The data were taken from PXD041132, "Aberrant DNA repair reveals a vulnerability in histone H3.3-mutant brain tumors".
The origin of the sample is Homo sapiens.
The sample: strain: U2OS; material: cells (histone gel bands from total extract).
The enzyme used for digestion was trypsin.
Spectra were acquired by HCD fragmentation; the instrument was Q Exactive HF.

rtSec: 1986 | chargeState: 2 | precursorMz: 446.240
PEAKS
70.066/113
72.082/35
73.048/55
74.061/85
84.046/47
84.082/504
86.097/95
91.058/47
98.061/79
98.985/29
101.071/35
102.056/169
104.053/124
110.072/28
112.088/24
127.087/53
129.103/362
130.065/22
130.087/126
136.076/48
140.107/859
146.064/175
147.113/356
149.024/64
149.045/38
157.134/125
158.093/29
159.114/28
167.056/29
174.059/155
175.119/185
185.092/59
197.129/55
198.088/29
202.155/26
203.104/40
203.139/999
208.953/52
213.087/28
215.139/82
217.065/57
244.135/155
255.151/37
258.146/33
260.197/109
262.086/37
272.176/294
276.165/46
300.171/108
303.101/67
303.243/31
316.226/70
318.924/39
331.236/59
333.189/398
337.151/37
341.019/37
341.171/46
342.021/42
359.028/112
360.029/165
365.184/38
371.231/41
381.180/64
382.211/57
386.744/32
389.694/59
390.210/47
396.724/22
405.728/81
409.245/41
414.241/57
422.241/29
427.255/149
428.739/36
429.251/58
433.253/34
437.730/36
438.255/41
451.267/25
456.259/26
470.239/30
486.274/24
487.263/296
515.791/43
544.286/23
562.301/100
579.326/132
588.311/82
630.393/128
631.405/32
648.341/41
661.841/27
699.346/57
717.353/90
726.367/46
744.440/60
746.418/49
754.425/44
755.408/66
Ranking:
  M[Oxidation]NK[Propionyl]LGTR, probability 40%
Peaks accounted for: {"74.061": "Imm-T", "86.097": "Imm-L/I", "104.053": "Imm-M", "112.088": "Imm-R-17", "158.093": "y1-17", "175.119": "y1", "198.088": "b2-64", "262.086": "b2", "276.165": "y2", "333.189": "y3", "382.211": "b3-64", "414.241": "precursor-64^2", "429.251": "y4-17", "437.730": "precursor-17^2", "630.393": "y5", "699.346": "b6-18", "717.353": "b6", "744.440": "y6"}